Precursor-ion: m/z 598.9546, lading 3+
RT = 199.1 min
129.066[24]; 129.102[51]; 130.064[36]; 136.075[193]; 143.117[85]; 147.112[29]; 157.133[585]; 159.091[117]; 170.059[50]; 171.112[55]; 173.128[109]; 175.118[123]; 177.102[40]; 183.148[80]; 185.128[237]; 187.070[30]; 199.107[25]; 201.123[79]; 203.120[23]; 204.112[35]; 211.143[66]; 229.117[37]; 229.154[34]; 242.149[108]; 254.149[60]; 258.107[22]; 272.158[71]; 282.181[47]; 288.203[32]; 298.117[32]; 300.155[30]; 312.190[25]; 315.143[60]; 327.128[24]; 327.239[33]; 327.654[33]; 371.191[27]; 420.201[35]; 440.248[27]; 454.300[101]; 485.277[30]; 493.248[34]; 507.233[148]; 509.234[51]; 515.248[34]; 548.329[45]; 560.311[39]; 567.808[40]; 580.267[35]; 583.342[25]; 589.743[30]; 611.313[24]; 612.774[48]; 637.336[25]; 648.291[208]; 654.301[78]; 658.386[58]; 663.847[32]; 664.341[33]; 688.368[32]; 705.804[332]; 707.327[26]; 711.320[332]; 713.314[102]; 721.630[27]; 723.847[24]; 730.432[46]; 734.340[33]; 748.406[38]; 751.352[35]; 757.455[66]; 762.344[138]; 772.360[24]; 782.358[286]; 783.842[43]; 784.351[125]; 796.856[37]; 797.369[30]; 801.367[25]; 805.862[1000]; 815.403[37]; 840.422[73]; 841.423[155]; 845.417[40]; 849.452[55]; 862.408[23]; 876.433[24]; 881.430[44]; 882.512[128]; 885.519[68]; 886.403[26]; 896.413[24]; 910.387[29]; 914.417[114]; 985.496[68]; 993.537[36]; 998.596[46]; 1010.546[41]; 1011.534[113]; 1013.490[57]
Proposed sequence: no peptide assigned
Neutral mass: 1793.842 Da

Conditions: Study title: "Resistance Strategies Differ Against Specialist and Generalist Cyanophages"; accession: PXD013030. Experimental condition: organism: Synechococcus; treatment: cyanophage infection. The peptides come from proteins digested with trypsin. The fragmentation method was HCD, and the measurements were made on Q Exactive.